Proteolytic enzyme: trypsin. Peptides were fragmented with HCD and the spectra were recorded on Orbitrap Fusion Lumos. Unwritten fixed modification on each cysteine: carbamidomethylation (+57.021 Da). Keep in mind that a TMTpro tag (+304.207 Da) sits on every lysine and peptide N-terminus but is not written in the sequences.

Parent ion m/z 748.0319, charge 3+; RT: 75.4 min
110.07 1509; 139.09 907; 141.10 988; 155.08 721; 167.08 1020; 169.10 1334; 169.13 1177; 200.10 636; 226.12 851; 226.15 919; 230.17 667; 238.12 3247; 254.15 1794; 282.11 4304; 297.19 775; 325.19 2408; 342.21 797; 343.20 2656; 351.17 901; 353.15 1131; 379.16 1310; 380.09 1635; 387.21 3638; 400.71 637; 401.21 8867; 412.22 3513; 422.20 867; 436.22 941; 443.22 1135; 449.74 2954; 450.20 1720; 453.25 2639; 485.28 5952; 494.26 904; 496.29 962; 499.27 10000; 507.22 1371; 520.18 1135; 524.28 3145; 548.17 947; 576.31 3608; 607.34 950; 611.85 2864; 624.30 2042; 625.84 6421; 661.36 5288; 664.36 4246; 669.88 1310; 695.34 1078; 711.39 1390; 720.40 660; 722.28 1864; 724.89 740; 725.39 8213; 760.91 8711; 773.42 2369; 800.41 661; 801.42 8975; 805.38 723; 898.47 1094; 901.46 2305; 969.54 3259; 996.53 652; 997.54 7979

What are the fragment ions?
| m/z | ion |
|---|---|
| 343.20 | y4 |
| 722.28 | y7 |
| 607.34 | b4 |
| 664.36 | b5 |
| 801.42 | b6 |
| 401.21 | b6^2 |
| 898.47 | b7 |
| 449.74 | b7^2 |
| 997.54 | b8 |
| 499.27 | b8^2 |
| 576.31 | b10^2 |
| 625.84 | b11^2 |
| 661.36 | b12^2 |
| 725.39 | b13^2 |
| 760.91 | b14^2 |
| 325.19 | y4-H2O |
| 412.22 | y5-H3PO4 |
| 624.30 | y7-H3PO4 |
| 695.34 | y8-H3PO4 |
| 901.46 | b17-H3PO4^2 |
| 773.42 | a6 |
| 969.54 | a8 |
| 141.10 | internal-AP-CO |
| 155.08 | internal-PG |
| 169.10 | internal-AP |
| 200.10 | internal-AQ |
| 226.12 | internal-PAG |
| 254.15 | internal-VPG |
| 380.09 | internal-PDS(ph) |
| 453.25 | internal-PGVAQ |
| 524.28 | internal-PGVAQA |
| 548.17 | internal-PDS(ph)PA |
| 110.07 | imm(H) |

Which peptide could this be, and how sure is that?
GSGTGHPVPGVAQAPDS(ph)PAGV (secure)

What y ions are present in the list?
y4 and y7.

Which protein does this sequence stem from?
Beta-1-syntrophin (Sntb1, Q99L88), residues 70 to 90.